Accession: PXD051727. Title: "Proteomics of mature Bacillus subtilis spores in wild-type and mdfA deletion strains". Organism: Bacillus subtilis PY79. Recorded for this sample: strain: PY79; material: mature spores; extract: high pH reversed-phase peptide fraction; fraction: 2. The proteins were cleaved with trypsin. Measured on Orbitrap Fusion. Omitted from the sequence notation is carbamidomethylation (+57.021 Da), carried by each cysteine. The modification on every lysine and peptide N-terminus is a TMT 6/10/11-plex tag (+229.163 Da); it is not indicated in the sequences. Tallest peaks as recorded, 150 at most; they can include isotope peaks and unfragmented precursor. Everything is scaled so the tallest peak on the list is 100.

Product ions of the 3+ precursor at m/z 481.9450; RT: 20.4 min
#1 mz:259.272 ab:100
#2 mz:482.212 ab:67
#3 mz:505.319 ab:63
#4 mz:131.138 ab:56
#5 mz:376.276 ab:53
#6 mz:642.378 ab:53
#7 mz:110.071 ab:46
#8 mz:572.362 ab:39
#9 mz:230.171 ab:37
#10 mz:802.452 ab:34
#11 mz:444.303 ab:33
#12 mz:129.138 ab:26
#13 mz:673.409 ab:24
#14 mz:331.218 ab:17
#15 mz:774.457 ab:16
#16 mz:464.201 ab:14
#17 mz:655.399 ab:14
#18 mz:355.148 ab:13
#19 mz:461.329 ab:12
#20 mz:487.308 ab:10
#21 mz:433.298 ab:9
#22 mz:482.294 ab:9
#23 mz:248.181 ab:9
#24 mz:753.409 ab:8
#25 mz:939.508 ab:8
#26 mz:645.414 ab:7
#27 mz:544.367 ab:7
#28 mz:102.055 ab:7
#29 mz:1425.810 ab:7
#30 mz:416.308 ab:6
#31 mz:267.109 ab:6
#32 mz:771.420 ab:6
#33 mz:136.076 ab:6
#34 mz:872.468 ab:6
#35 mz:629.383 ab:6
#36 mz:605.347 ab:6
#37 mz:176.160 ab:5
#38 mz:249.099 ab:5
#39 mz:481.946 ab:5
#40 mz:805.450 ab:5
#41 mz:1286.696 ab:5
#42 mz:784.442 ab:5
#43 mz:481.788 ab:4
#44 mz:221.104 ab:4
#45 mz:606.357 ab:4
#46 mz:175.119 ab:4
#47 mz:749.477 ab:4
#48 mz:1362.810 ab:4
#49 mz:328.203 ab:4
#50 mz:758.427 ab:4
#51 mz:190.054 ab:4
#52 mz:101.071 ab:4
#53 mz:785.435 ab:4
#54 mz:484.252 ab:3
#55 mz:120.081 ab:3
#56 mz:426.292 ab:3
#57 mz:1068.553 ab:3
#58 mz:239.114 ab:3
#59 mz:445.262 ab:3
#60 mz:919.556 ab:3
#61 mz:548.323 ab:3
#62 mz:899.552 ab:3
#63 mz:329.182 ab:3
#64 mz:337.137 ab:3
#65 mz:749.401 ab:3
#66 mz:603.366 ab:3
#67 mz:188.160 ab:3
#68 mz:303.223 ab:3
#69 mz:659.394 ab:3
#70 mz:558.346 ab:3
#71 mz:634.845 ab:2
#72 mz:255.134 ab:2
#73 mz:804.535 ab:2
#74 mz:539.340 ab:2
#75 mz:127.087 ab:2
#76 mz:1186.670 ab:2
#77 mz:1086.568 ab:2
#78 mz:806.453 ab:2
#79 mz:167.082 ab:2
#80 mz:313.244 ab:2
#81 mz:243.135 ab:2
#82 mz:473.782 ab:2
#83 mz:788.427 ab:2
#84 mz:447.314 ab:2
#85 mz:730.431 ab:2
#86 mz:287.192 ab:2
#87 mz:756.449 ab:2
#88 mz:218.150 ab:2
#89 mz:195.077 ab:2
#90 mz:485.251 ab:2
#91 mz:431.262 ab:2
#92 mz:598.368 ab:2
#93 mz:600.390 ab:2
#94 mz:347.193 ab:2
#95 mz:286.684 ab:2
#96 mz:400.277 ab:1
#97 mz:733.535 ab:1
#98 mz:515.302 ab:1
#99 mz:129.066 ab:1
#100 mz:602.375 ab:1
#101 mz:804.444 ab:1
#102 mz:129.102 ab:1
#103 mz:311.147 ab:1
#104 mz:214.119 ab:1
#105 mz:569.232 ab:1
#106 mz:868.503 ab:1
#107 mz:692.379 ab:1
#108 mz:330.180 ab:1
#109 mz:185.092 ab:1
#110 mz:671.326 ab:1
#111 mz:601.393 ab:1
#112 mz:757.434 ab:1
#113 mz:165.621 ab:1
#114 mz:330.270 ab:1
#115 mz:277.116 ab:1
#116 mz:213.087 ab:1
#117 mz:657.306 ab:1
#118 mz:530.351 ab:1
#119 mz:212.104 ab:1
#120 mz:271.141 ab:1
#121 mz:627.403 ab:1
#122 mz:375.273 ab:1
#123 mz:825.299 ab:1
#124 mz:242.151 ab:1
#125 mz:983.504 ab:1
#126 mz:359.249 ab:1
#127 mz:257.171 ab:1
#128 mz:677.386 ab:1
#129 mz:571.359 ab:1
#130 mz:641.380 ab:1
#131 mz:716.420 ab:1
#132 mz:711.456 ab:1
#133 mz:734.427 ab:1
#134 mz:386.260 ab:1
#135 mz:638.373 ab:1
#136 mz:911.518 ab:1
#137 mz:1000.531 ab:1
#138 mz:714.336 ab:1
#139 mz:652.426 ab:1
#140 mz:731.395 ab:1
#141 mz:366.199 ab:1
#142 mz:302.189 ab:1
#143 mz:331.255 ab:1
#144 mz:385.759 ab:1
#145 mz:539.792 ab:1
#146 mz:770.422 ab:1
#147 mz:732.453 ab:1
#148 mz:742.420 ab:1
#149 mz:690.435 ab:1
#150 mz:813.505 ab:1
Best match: TLQTEHEK
Match confidence: 99%
Modified residues: only the fixed ones | Calculated monoisotopic mass: 1442.8135 Da | Explained intensity: 58% | Backbone bonds with an ion: 7 of 7 | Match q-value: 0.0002 | Protein match: Spore germination protein GerD (gerD, P16450) | Position in protein: 104-111 | Species: Bacillus subtilis | Measured neutral mass: 1442.813 Da | Residues whose order the peaks leave open: none
Assignments: 376.276 -> y1 | 505.319 -> y2 | 642.378 -> y3 | 771.420 -> y4 | 872.468 -> y5 | 1000.531 -> y6 | 331.218 -> b1 | 444.303 -> b2 | 572.362 -> b3 | 673.409 -> b4 | 802.452 -> b5 | 939.508 -> b6 | 1068.553 -> b7 | 359.249 -> y1-NH3 | 487.308 -> y2-H2O | 753.409 -> y4-H2O | 983.504 -> y6-NH3 | 426.292 -> b2-H2O | 655.399 -> b4-H2O | 784.442 -> b5-H2O | 303.223 -> a1 | 416.308 -> a2 | 544.367 -> a3 | 645.414 -> a4 | 774.457 -> a5 | 911.518 -> a6 | 481.946 -> precursor 3+ | 239.114 -> int. EH-CO | 242.151 -> int. LQ | 249.099 -> int. EH-H2O | 267.109 -> int. EH | 101.071 -> imm. Q | 102.055 -> imm. E | 110.071 -> imm. H | 230.171 -> whole tag | 129.138 -> reporter | 131.138 -> reporter